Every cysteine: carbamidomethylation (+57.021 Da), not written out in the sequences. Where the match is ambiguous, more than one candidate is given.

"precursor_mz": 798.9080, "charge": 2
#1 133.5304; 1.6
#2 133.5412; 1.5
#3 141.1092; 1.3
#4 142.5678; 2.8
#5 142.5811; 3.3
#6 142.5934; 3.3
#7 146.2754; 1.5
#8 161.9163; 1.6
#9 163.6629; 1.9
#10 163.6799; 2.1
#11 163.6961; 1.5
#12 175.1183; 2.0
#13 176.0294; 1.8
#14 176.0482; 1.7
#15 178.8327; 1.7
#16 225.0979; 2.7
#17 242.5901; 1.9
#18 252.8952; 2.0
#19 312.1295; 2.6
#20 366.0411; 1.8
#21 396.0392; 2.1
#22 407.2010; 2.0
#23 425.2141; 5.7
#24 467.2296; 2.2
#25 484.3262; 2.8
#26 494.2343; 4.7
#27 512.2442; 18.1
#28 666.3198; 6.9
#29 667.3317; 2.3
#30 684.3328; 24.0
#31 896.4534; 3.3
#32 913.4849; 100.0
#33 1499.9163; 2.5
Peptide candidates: no peptide assigned

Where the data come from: Species sampled: Homo sapiens. The sample: strain: HEK293T; material: cells; extract: FLAG pull-down of PP7-tagged RNA. The sample was digested using trypsin. How were the spectra acquired? On Orbitrap Fusion, using HCD.